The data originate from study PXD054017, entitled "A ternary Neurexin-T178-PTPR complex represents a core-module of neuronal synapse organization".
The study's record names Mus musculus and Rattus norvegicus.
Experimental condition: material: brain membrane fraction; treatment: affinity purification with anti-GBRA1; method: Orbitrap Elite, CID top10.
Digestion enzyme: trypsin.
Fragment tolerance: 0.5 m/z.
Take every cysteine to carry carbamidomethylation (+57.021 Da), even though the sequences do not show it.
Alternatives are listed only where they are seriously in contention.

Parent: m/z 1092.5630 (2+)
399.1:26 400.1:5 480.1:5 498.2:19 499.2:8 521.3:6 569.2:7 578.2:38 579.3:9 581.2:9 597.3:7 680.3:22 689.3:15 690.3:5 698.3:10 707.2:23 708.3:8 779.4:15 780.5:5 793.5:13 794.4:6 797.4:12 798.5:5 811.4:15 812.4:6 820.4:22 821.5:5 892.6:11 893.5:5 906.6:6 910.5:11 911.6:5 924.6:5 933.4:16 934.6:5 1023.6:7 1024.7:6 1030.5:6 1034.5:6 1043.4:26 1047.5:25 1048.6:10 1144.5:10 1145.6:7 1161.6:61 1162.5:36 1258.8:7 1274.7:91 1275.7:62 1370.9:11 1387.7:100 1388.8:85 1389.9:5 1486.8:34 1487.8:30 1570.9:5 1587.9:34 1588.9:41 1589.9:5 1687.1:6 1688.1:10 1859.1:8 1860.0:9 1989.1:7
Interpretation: VPEGDVTVILNNLLEGYD[-18.0106]NK
ID confidence: medium, 80%
Also possible: none
Observed mass: 2183.111 Da
Fragment matches:
y4 521.3
y5 578.2
y6 707.2
y7 820.4
y8 933.4
y9 1047.5
y10 1161.6
y10^2 581.2
y11 1274.7
y12 1387.7
y13 1486.8
y14 1587.9
y15 1687.1
y17 1859.1
y19^2 1043.4
b5 498.2
b6 597.3
b7 698.3
b8 797.4
b9 910.5
b10 1023.6
y6-H2O 689.3
y9-NH3 1030.5
y10-NH3 1144.5
y14-NH3 1570.9
b5-H2O 480.1
b7-H2O 680.3
b8-H2O 779.4
b15-H2O 1588.9
a6 569.2
y16-H2O^2 or b9-H2O 892.6
b5 isotope 499.2
y6 isotope 708.3
b8-H2O isotope 780.5
b8 isotope 798.5
y7 isotope 821.5
b9 isotope 911.6
y8 isotope 934.6
b10 isotope 1024.7
y9 isotope 1048.6
y10-NH3 isotope 1145.6
y10 isotope 1162.5
y11 isotope 1275.7
y12 isotope 1388.8
y13 isotope 1487.8
y17 isotope 1860.0